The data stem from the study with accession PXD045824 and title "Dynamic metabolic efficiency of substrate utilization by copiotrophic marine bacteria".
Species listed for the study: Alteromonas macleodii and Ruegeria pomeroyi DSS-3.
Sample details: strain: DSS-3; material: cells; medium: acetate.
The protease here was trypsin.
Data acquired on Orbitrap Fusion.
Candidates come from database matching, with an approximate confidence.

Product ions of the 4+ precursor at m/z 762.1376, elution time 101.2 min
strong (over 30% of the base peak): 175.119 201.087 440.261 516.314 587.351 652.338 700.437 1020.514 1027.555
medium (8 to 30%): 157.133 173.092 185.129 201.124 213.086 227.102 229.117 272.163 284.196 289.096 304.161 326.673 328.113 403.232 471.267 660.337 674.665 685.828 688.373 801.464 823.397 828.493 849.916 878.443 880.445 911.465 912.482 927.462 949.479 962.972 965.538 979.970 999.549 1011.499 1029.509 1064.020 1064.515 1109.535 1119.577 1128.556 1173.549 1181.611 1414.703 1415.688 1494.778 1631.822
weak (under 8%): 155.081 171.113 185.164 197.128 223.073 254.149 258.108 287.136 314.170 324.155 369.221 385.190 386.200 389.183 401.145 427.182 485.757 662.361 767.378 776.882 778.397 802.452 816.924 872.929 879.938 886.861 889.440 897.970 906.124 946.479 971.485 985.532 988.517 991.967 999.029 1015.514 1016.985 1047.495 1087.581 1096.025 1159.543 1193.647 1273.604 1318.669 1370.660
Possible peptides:
1) AELPVREGLVETAEHPDDVC[Carbamidomethyl]QIALVER, 99%
Matched intensity: 51%; Backbone bonds with an ion: 15 of 26; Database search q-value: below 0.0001; Source protein: Adenine deaminase (ade, Q5LM18); Precursor neutral mass: 3044.521 Da; Residues whose order the peaks leave open: A1-E2, P4-L9, V10-E11, T12-E14, P16-D18
What each peak is:
ion	m/z
internal IA-CO	157.133
internal GL	171.113
a(2)	173.092
y(1)	175.119
internal IA	185.129
internal PV	197.128
b(2)	201.087
internal VE-CO	201.124
internal PD	213.086
internal VE	229.117
internal ALV	284.196
y(2)-NH3	287.136
internal C[Carbamidomethyl]Q	289.096
y(2)	304.161
b(3)	314.170
internal PDD	328.113
y(3)-NH3	386.200
y(3)	403.232
internal PDDV	427.182
y(8)-H2O++	485.757
y(4)	516.314
y(5)	587.351
y(6)	700.437
y(13)-H2O++	767.378
b(7)-NH3	778.397
y(7)	828.493
y(24)+++	911.465
b(9)	965.538
y(8)-NH3	971.485
b(18)++	979.970
y(8)	988.517
b(19)-H2O++	1020.514
b(19)++	1029.509
y(9)	1087.581
b(20)++	1109.535
b(21)++	1173.549
b(11)	1193.647
y(12)	1414.703
b(14)	1494.778
b(15)	1631.822
Probably co-isolated: VGLRFDLPEPPEPPRGPAAPGMDPDAPPR, 4+, precursor 762.89. Ions: y(3) 369.221, y(4) 440.261, y(6) 652.338, b(6) 688.373, b(7) 801.464, b(9) 1027.555